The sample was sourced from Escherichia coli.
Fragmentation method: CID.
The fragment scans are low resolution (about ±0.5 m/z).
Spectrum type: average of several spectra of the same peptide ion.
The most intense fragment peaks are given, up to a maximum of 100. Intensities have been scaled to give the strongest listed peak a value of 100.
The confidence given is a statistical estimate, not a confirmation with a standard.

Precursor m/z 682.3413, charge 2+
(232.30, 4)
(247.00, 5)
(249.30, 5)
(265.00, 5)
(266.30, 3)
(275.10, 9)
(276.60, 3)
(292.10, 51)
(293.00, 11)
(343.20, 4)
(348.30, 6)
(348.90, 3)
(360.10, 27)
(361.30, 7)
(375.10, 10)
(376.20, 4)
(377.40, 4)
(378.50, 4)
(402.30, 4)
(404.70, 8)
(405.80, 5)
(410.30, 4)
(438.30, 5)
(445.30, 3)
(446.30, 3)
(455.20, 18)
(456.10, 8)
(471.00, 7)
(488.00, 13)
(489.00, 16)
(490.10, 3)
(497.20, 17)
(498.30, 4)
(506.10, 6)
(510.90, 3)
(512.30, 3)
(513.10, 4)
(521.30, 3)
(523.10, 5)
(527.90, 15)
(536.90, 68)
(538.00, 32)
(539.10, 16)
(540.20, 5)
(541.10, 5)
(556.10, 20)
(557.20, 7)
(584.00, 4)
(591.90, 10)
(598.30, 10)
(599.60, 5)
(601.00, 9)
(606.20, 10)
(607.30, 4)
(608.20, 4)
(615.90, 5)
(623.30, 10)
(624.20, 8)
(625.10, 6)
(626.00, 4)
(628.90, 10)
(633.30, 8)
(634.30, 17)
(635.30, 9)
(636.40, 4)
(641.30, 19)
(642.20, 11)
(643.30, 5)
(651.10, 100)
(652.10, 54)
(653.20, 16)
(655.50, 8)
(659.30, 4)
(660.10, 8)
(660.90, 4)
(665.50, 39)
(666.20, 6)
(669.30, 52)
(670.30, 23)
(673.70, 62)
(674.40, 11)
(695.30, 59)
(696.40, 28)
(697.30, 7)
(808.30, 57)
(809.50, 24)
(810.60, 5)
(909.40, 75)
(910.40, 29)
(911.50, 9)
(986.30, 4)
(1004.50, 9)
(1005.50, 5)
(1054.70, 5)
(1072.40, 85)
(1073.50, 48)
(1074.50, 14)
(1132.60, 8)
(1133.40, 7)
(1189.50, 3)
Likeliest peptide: YQYTIPTHQGR
Confidence in the match: firm
Mods: none
Formula: C61H90N18O18
Theoretical neutral mass: 1362.6680 Da
Share of listed intensity explained: 56%
Protein match: Tryptophanase (tnaA, P0A853)
Order taken from the database: none
Peak annotations: y9 1072.40, y8 909.40, y9++ 536.90, precursor-H2O++ 673.70, y6 695.30, y7 808.30, b5 669.30, b2 292.10, y9 isotope 1073.50, y8 isotope 910.40, y6 isotope 696.40, y3 360.10, b5 isotope 670.30, b4 556.10, a5 641.30, b3 or y8++ 455.20, y4 497.20, y9-H2O++ 527.90, y10-H2O++ 591.90, y5 598.30, b2-NH3 275.10, y10++ 601.00, b8 1004.50, y7++ 404.70, b9 1132.60, b4 isotope 557.20, y3 isotope 361.30, b9 isotope 1133.40, b8 isotope 1005.50, y3-NH3 343.20, y4 isotope 498.30, b10 1189.50